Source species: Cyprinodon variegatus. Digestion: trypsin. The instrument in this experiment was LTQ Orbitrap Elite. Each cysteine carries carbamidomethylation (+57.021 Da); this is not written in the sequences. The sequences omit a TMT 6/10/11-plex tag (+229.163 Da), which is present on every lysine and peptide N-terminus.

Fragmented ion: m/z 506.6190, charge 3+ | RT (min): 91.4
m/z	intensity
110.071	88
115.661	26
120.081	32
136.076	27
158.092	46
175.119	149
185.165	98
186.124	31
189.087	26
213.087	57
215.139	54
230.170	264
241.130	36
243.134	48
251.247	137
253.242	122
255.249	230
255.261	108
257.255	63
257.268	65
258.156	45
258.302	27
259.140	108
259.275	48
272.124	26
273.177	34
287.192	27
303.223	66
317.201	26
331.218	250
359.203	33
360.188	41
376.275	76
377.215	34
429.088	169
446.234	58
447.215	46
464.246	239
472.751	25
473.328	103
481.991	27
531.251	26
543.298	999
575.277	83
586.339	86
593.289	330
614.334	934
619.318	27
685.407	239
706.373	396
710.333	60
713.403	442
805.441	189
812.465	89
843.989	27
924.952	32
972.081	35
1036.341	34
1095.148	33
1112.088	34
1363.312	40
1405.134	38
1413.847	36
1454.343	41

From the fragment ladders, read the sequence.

Precursor neutral mass is 1516.835 Da (m/z 506.6190, charge state 3+).

The y series goes from the C-terminus, and its starting value is water plus a proton (19.018):
y1 175.119: +156.101 = R
y3 377.215: +202.096 = perhaps A + M, or T + T (order unknown)
y4 464.246: +87.031 = S
y5 593.289: +129.043 = E
y6 706.373: +113.084 = L/I
y7 805.441: +99.068 = V
Step from the last y ion to MH+: 712.40 = a stretch that the mass alone does not identify

The b ions, taken from the N-terminus, build up from a proton (1.007):
b1 331.218: +330.211 = T with the terminal +229.16
b3 543.298: +212.080 = perhaps D + P (order unknown)
b4 614.334: +71.036 = A
b5 713.403: +99.069 = V
b6 812.465: +99.062 = V

What the steps support is T[gap 212.080]AVVLES[gap 202.096]R; they leave the rest open. L stands for leucine or isoleucine, which have the same mass.

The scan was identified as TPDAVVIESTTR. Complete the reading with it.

Gap 212.080 -> PD (212.080)
Gap 202.096 -> TT (202.095)
Its calculated mass is 1516.830 Da, and the precursor gives 1516.835.

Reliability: 0.99
Assignments: {"543.298": "b3", "614.334": "b4", "713.403": "b5", "706.373": "y6", "593.289": "y5", "230.170": "intact tag", "331.218": "b1", "464.246": "y4", "685.407": "a5", "805.441": "y7", "175.119": "y1", "259.140": "y2-NH3", "812.465": "b6", "586.339": "a4", "575.277": "y5-H2O", "303.223": "a1", "446.234": "y4-H2O", "213.087": "internal PD", "215.139": "internal IE-CO", "243.134": "internal IE", "158.092": "y1-NH3", "447.215": "y4-NH3", "258.156": "y2-H2O", "360.188": "y3-NH3", "377.215": "y3", "359.203": "y3-H2O", "189.087": "internal ST"}